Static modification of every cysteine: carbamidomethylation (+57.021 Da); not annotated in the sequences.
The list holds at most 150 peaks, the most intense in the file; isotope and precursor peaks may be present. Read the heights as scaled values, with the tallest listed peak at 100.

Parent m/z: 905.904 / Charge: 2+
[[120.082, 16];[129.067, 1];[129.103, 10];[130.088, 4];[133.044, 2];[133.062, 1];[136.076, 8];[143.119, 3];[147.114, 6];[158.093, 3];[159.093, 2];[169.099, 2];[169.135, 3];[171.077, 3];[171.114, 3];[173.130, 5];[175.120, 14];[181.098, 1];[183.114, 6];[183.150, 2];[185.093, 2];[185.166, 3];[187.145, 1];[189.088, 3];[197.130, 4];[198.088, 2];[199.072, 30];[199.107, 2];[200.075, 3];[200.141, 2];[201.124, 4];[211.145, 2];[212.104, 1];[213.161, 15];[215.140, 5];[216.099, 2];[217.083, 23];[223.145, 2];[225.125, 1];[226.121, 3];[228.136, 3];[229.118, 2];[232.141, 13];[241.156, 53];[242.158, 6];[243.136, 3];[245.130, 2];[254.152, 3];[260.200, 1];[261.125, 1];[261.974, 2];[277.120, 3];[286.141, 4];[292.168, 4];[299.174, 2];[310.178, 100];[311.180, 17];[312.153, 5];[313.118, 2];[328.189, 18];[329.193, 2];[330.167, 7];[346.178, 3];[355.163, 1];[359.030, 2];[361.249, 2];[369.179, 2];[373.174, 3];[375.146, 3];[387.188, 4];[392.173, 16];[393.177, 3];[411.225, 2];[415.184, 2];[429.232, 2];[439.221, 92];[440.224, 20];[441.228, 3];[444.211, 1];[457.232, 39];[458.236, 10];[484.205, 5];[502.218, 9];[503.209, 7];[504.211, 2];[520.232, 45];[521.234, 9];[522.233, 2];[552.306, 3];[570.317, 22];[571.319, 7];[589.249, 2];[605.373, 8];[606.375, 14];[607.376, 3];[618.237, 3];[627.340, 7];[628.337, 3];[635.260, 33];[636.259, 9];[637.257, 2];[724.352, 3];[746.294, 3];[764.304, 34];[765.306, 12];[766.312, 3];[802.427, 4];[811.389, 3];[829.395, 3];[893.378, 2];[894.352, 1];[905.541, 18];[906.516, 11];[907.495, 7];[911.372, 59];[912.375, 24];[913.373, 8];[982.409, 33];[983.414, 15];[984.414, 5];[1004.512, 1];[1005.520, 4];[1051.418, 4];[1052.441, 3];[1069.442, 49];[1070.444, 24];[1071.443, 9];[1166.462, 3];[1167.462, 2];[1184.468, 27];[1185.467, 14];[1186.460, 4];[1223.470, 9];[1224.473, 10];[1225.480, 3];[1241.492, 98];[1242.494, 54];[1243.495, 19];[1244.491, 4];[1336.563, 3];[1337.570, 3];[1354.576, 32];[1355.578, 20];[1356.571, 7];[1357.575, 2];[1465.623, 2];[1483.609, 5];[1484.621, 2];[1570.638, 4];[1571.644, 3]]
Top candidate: (+27.99)-VISELGDSAFEDQCGR - high
Elemental formula: C74H115N21O30S; Intensity explained: 87%; Measured neutral mass: 1809.793 Da; Order not fixed by the main ion series: V1-I2
Annotation:
120.082 F immonium
133.044 C(cam) immonium
143.119 internal-LG-CO
158.093 y1-NH3
171.114 internal-LG
173.130 internal-IS-CO
175.120 y1
183.114 internal-IS-H2O
189.088 internal-SE-CO
199.072 internal-SE-H2O
200.075 internal-SE-H2O+i
201.124 internal-IS
213.161 a2
215.140 internal-EL-CO
217.083 internal-SE
223.145 b2-H2O
225.125 internal-EL-H2O
232.141 y2
241.156 b2
242.158 b2+i
243.136 internal-EL
277.120 internal-FE
286.141 internal-LGD
310.178 b3-H2O
311.180 b3-H2O+i
328.189 b3
329.193 b3+i
330.167 internal-ISE
373.174 internal-LGDS
375.146 y3-NH3
387.188 internal-SELG
392.173 y3
393.177 y3+i
415.184 internal-ELGD
439.221 b4-H2O
440.224 b4-H2O+i
441.228 b4-H2O+2i
457.232 b4
458.236 b4+i
502.218 y4-H2O
503.209 y4-NH3
504.211 y4-NH3+i
520.232 y4
521.234 y4+i
522.233 y4+2i
552.306 b5-H2O
570.317 b5
571.319 b5+i
618.237 y5-NH3
627.340 b6
635.260 y5
636.259 y5+i
637.257 y5+2i
724.352 b7-H2O
746.294 y6-H2O
764.304 y6
765.306 y6+i
766.312 y6+2i
811.389 b8-H2O
829.395 b8
894.352 y7-NH3
911.372 y7
912.375 y7+i
913.373 y7+2i
982.409 y8
983.414 y8+i
984.414 y8+2i
1069.442 y9
1070.444 y9+i
1071.443 y9+2i
1166.462 y10-H2O
1167.462 y10-H2O+i
1184.468 y10
1185.467 y10+i
1186.460 y10+2i
1223.470 y11-H2O
1224.473 y11-NH3
1225.480 y11-NH3+i
1241.492 y11
1242.494 y11+i
1243.495 y11+2i
1244.491 y11+3i
1336.563 y12-H2O
1337.570 y12-H2O+i
1354.576 y12
1355.578 y12+i
1356.571 y12+2i
1357.575 y12+3i
1483.609 y13
1484.621 y13+i
1570.638 y14
1571.644 y14+i

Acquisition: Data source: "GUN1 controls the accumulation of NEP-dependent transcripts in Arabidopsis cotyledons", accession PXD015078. Material from Arabidopsis thaliana was analysed. Experimental condition: strain: Col-0; genotype: wild type; material: seedlings (cotyledons); treatment: none (no lincomycin); time: 6 days after sowing; extract: soluble protein fraction. Digestion protease: trypsin. The peptides were measured on Q Exactive.